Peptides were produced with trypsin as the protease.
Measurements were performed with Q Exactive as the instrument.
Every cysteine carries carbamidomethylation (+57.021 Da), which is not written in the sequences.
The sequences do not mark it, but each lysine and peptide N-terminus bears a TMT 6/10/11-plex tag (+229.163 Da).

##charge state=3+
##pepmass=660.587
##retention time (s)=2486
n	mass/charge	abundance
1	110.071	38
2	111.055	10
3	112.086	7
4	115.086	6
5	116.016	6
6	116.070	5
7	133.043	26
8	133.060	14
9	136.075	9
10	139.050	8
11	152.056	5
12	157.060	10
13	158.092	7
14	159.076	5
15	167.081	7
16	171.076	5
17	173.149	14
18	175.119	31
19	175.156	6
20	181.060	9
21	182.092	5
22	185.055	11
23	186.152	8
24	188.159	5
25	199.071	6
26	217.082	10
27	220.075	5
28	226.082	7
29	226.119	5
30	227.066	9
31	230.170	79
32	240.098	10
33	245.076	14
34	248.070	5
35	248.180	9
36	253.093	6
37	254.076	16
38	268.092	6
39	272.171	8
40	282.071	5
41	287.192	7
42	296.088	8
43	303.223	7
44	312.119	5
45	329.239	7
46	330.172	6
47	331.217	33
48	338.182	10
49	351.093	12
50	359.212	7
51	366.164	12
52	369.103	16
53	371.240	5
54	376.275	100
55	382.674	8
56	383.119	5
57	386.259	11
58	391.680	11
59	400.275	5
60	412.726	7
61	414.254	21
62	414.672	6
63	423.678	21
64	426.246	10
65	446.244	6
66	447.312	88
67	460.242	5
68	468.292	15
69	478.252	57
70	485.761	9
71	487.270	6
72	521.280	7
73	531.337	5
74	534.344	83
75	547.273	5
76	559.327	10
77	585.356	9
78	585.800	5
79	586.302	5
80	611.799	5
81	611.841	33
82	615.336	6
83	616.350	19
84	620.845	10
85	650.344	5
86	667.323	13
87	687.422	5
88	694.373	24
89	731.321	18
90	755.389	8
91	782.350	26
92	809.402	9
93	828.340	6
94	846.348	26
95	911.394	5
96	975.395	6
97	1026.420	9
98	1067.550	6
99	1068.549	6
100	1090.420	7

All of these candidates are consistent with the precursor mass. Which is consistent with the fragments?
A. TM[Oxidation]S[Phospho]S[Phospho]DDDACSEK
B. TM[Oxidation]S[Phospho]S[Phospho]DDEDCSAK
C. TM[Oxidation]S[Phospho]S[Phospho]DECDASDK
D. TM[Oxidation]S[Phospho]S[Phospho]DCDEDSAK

Candidate B. Ion types: b and y; matched: 3 for A, 7 for B, 3 for C and 5 for D.

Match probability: 0.99
Fragment ions: 376.275 -> y1, 447.312 -> y2, 534.344 -> y3, 694.373 -> y4, 809.402 -> y5, 331.217 -> b1, 478.252 -> b2, 414.254 -> b2-CH4SO, 460.242 -> b2-H2O, 547.273 -> b3-H3PO4, 303.223 -> a1, 133.043 -> Imm-C(cam), 230.170 -> intact tag